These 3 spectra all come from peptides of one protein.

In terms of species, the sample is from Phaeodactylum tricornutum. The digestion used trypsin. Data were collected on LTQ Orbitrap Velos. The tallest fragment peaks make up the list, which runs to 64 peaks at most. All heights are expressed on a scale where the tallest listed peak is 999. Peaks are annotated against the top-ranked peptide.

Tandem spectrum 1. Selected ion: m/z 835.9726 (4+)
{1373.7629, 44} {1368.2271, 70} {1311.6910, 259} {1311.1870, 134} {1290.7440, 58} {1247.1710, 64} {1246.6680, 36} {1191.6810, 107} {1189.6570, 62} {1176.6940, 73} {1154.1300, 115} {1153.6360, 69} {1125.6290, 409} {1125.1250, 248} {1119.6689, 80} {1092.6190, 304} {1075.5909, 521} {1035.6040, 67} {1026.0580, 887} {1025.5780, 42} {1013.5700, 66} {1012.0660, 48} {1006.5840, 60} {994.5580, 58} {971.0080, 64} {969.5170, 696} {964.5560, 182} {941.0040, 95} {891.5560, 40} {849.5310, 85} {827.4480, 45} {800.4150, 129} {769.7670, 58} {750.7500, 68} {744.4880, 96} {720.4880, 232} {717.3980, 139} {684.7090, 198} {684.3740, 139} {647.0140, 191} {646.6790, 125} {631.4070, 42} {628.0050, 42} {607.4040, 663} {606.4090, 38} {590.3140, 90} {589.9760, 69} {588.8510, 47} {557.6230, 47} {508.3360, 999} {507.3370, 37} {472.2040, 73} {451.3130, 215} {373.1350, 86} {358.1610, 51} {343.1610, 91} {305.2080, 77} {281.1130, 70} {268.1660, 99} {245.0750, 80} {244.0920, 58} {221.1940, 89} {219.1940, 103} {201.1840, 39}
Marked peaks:
451.3130  y1 +K[iTRAQ8plex]
508.3360  y2 +G
607.4040  y3 +V
720.4880  y4 +L
849.5310  y5 +E
964.5560  y6 +D
1035.6040  y7 +A
1092.6190  y8 +G
1191.6810  y9 +V
1290.7440  y10 +V
800.4150  b11++
941.0040  b14++ +APL
969.5170  b15++ +G
1026.0580  b16++ +L
1075.5909  b17++ +V
1125.1250  b18++ +V
1153.6360  b19++ +G
1246.6680  b21++ +AD
1311.1870  b22++ +E
244.0920  GAD internal
245.0750  DE internal
268.1660  PLG internal
343.1610  VGAD internal
358.1610  DEL internal
373.1350  GADE internal
1125.6290  b18++ M+1
1154.1300  b19++ M+1
1247.1710  b21++ M+1
1311.6910  b22++ M+1
Top hit: [iTRAQ8plex]-GM[Oxidation]LIEYDRSTLAPLGLVVGADELVGK[iTRAQ8plex] (confident)

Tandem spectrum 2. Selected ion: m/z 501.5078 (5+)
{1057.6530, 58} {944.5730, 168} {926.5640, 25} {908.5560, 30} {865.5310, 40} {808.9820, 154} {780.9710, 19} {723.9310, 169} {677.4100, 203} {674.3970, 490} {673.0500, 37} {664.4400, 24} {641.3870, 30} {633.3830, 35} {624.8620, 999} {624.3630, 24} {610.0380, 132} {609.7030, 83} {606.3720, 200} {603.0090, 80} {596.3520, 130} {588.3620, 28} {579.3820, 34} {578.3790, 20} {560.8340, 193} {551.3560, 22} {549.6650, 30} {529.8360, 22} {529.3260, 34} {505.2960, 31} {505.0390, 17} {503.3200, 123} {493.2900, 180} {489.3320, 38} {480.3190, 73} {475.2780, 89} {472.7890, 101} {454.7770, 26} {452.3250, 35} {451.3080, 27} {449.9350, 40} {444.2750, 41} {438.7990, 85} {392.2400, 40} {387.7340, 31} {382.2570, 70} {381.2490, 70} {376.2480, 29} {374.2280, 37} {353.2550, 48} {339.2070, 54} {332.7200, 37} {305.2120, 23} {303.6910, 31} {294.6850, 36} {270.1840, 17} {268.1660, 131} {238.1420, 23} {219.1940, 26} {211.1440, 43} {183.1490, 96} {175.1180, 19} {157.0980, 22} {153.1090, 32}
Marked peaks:
175.1180  y1 +R
664.4400  y3 +GK[iTRAQ8plex]
332.7200  y3++
382.2570  y4++ +V
438.7990  y5++ +L
503.3200  y6++ +E
560.8340  y7++ +D
374.2280  y7+++
596.3520  y8++ +A
624.8620  y9++ +G
674.3970  y10++ +V
449.9350  y10+++
723.9310  y11++ +V
808.9820  y13++ +GL
865.5310  y14++ +L
609.7030  y15+++ +P
633.3830  y16+++ +A
392.2400  b1 +[iTRAQ8plex]-S
493.2900  b2 +T
606.3720  b3 +L
677.4100  b4 +A
944.5730  b7 +PLG
1057.6530  b8 +L
475.2780  b2-H2O
588.3620  b3-H2O
926.5640  b7-H2O
578.3790  a3
157.0980  VG internal
183.1490  PL-CO internal
211.1440  PL internal
268.1660  PLG internal
381.2490  PLGL internal
480.3190  PLGLV internal
579.3820  PLGLVV internal
305.2120  whole tag
610.0380  y15+++ M+1
Top hit: [iTRAQ8plex]-STLAPLGLVVGADELVGK[iTRAQ8plex]R (confident)

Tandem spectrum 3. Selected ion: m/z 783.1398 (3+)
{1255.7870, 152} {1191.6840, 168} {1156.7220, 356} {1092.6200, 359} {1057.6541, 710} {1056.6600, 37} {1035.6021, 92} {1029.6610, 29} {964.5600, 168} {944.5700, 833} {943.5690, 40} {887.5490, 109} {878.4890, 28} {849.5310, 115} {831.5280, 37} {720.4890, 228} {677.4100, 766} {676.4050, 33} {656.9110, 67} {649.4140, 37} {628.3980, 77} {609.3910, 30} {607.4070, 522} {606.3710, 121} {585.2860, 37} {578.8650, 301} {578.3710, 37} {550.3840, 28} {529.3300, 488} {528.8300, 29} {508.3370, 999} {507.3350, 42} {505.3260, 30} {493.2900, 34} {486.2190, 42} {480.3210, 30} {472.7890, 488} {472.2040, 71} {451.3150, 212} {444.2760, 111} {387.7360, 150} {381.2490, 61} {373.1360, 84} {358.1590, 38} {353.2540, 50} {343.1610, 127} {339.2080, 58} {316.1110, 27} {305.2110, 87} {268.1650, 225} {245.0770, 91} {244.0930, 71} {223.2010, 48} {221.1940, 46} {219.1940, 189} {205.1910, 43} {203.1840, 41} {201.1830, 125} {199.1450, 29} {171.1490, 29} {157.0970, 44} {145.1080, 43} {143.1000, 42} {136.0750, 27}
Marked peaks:
451.3150  y1 +K[iTRAQ8plex]
508.3370  y2 +G
607.4070  y3 +V
720.4890  y4 +L
849.5310  y5 +E
964.5600  y6 +D
1035.6021  y7 +A
1092.6200  y8 +G
1191.6840  y9 +V
493.2900  b2 +[iTRAQ8plex]-ST
606.3710  b3 +L
677.4100  b4 +A
887.5490  b6 +PL
944.5700  b7 +G
1057.6541  b8 +L
1156.7220  b9 +V
1255.7870  b10 +V
831.5280  y5-H2O
578.3710  a3
649.4140  a4
1029.6610  a8
157.0970  VG internal
171.1490  VV-CO internal
199.1450  VV internal
244.0930  GAD internal
245.0770  DE internal
268.1650  PLG internal
316.1110  ADE internal
343.1610  VGAD internal
358.1590  DEL internal
373.1360  GADE internal
381.2490  PLGL internal
305.2110  whole tag
Top hit: [iTRAQ8plex]-STLAPLGLVVGADELVGK[iTRAQ8plex] (confident)

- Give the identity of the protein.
  Calcineurin-like phosphoesterase domain-containing protein (PHATRDRAFT_48680, B7G833).

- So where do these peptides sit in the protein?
  GMLIEYDRSTLAPLGLVVGADELVGK (425-450), STLAPLGLVVGADELVGK (433-450), STLAPLGLVVGADELVGKR (433-451).

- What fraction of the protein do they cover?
  27 of the 571 residues, or 5%.